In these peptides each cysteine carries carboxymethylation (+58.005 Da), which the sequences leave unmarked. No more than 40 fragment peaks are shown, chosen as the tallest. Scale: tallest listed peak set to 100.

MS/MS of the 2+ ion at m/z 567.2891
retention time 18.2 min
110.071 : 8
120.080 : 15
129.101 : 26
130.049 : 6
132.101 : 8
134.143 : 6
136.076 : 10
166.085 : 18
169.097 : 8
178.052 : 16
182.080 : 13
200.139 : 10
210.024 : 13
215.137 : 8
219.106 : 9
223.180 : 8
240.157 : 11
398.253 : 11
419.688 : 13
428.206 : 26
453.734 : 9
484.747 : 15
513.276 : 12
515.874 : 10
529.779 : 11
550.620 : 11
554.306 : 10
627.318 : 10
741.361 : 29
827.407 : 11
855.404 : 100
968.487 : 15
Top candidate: RIQDNNNLF, 0.99
Chemical formula: C48H76N16O16 | Theoretical neutral mass: 1132.5625 Da | Mass error: +1.0 ppm | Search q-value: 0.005 | Species: Homo sapiens | Measured neutral mass: 1132.564 Da | Order not fixed by the main ion series: R1-Q3
Explained peaks: 120.080 imm. F, 166.085 y1, 398.253 b3, 419.688 b7-NH3++, 428.206 b7++, 484.747 b8++, 513.276 b4, 627.318 b5, 741.361 b6, 827.407 a7, 855.404 b7, 968.487 b8

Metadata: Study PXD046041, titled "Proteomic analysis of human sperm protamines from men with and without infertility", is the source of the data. Sample species: Homo sapiens. Sample conditions: material: sperm; extract: acid-extracted protamines, gel bands of protamine 1 and 2. For digestion, chymotrypsin was used. Note that the instrument was Orbitrap Fusion Lumos.